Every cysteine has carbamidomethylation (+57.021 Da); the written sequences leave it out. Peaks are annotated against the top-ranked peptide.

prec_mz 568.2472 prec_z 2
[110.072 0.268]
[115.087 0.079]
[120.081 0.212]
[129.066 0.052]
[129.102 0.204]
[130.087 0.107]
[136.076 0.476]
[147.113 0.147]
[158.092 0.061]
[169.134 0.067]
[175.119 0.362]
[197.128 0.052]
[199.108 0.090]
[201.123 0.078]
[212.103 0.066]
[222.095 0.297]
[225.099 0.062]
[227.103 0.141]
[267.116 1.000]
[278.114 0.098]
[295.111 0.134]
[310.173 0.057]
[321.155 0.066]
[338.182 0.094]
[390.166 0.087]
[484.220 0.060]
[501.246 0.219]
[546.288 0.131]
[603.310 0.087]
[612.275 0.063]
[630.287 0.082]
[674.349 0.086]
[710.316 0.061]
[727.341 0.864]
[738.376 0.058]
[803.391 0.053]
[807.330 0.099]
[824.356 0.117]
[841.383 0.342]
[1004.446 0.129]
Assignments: 175.119 y1 +R | 338.182 y2 +Y | 501.246 y3 +Y | 630.287 y4 +E | 727.341 y5 +P | 841.383 y6 +N | 1004.446 y7 +Y | 295.111 b2 +MY | 158.092 y1-NH3 | 321.155 y2-NH3 | 484.220 y3-NH3 | 612.275 y4-H2O | 710.316 y5-NH3 | 824.356 y6-NH3 | 267.116 a2 | 199.108 internal PE-CO | 212.103 internal NP | 227.103 internal PE | 278.114 internal YN | 390.166 internal PEY | 136.076 imm Y
Candidate sequences: {"MYNPEYYR": 0.99}
Modifications: none
Elemental formula: C52H70N12O15S
Mass error: -0.5 ppm
Cleavages seen: 7 of 7
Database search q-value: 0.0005
Stretches of unproven order: none

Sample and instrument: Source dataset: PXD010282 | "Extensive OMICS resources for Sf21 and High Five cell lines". Organisms in this study: Spodoptera frugiperda and Trichoplusia ni. Experimental condition: strain: Sf21; material: cells; extract: tryptic peptides, high pH reversed-phase prefractionated; method: MaxQuant Andromeda peak list, HCD FTMS. Proteins were digested with trypsin. Charge deconvolution was applied to those fragments whose charge was readable.